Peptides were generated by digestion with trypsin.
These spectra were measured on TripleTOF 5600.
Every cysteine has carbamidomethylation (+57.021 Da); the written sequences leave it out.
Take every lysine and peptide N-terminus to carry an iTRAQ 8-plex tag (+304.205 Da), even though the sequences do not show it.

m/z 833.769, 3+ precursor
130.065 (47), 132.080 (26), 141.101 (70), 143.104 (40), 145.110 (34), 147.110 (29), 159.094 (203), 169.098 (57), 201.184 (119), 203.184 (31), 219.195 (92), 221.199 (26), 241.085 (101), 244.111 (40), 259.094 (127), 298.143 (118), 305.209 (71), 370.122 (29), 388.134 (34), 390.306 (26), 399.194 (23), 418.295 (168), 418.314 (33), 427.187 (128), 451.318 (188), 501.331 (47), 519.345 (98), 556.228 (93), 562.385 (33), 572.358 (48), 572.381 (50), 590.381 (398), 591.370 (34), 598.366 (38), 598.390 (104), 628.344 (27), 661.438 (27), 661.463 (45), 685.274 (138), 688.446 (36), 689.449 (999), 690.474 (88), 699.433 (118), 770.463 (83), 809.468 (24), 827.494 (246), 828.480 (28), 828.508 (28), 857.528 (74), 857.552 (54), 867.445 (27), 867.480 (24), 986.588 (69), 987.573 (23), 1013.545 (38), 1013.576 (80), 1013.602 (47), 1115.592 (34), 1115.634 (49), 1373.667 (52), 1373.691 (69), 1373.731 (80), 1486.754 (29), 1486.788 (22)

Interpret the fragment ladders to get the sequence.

Since the precursor at m/z 833.769 has charge 3+, its neutral mass is 2498.285 Da.

The y-ion series, read from the C-terminus, with a start of 19.018 (water plus a proton):
y1 451.318: +432.300 = K(+304.21)
y2 598.390: +147.072 = F
y3 699.433: +101.043 = T
y4 770.463: +71.030 = A
y5 827.494: +57.031 = G
y6 1013.576: +186.082 = W
MH+ - last y ion: 1485.72 = an open gap

Start at 1.007 (a proton) and follow the b series from the N-terminus:
b1 418.295: +417.288 = L/I with the terminal +304.21
b2 519.345: +101.050 = T
b3 590.381: +71.036 = A
b4 689.449: +99.068 = V
b6 857.528: +168.079 = possibly A + P
b7 986.588: +129.060 = E
b8 1115.634: +129.046 = E
b(n) 1486.788: +371.154 = an open gap

Combined: LTAV[gap 168.079]EE[gap 371.154]WGATFK. These steps give only the mass of each gap. I and L are not distinguished.

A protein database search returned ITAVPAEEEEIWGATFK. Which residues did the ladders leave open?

- PA: calculated 168.090, observed 168.079
- EEI: calculated 371.169, observed 371.154
Its calculated mass is 2498.352 Da, and the precursor gives 2498.285.

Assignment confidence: 99%
Annotation: 689.45 = b4; 590.38 = b3; 827.49 = y5; 159.09 = imm W; 451.32 = y1; 418.30 = b1; 685.27 = int PAEEEE; 427.19 = int PAEE; 259.09 = int EE; 699.43 = y3; 298.14 = int PAE; 598.39 = y2; 241.09 = int EE-H2O; 519.35 = b2; 556.23 = int PAEEE; 770.46 = y4; 1013.58 = y6; 857.53 = b6; 305.21 = tag ion; 141.10 = int PA-CO; 1373.69 = b10; 986.59 = b7; 169.10 = int PA; 572.38 = b3-H2O; 1115.63 = b8; 501.33 = b2-H2O; 661.46 = a4; 244.11 = int WG; 388.13 = int EEE; 562.39 = a3; 370.12 = int EEE-H2O; 828.51 = y5 13C; 628.34 = y8^2; 390.31 = a1; 809.47 = y5-H2O; 1486.79 = b11